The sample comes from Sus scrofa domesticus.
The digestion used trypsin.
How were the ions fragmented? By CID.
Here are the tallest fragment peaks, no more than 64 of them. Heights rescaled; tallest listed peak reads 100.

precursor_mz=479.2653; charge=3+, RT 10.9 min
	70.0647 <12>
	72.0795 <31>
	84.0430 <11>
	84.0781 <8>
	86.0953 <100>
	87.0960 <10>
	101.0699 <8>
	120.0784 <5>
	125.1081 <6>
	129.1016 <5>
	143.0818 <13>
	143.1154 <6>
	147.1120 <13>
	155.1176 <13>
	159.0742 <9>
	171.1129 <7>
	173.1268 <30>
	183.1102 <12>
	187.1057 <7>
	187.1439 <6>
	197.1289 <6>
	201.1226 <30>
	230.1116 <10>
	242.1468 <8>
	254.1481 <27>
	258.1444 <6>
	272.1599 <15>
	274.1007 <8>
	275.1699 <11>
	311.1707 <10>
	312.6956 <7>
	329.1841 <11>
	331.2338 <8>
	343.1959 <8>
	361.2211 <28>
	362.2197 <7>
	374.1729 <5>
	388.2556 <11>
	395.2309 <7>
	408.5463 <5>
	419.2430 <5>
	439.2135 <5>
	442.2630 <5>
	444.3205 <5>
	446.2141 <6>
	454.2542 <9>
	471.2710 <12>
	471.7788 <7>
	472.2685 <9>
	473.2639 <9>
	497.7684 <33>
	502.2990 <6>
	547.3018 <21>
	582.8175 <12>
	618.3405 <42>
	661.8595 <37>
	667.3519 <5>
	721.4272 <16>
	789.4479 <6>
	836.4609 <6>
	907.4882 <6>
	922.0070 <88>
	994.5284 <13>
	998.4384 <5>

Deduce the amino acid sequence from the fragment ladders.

Precursor m/z 479.2653 at 3+ works out to 1434.774 Da neutral mass.

y series (read from the C-terminus; start 19.018, water plus a proton):
y1 147.1120: +128.0942 = K
y2 275.1699: +128.0579 = Q
y3 388.2556: +113.0857 = L/I
y? 721.4272: +333.1716 = unidentified residues
y? 836.4609: +115.0337 = D
y? 907.4882: +71.0273 = A
y? 994.5284: +87.0402 = S
MH+ exceeds the last y ion by 441.25, corresponding to unidentified residues

b series, read from the N-terminus, beginning at a proton (1.007):
b2 201.1226: +200.1153 = possibly L/I + S, or T + V
b3 272.1599: +71.0373 = A
b4 343.1959: +71.0360 = A
b5 442.2630: +99.0671 = V

Partial sequence: <gap 200.1153>AAVSAD<gap 333.1716>LQK. Mass does not tell L from I, so L stands for either.

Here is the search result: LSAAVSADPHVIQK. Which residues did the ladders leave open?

200.1153: LS, 200.116 by calculation
333.1716: PHV, 333.180 by calculation
Peptide mass: 1434.783 Da (calculated).

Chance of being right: 99%
Fragment matches: 86.0953 -> imm. L/I | 618.3405 -> y12^2 | 661.8595 -> y13^2 | 497.7684 -> y9^2 | 72.0795 -> imm. V | 173.1268 -> a2 | 201.1226 -> b2 | 361.2211 -> y6^2 | 254.1481 -> b3-H2O | 547.3018 -> y10^2 | 721.4272 -> y6 | 272.1599 -> b3 | 147.1120 -> y1 | 994.5284 -> y9 | 143.0818 -> int(AA) | 70.0647 -> imm. P | 183.1102 -> b2-H2O | 582.8175 -> y11^2 | 275.1699 -> y2 | 84.0430 -> imm. Q-NH3 | 388.2556 -> y3 | 230.1116 -> int(SAA) | 159.0742 -> int(SA) | 473.2639 -> prec-H2O^3 | 454.2542 -> y8^2 | 101.0699 -> imm. Q | 242.1468 -> int(IQ) | 343.1959 -> b4 | 274.1007 -> int(SAD) | 187.1057 -> int(VS) | 171.1129 -> int(AV) | 312.6956 -> y5^2 | 258.1444 -> y2-NH3 | 836.4609 -> y7 | 907.4882 -> y8 | 442.2630 -> b5 | 129.1016 -> y1-H2O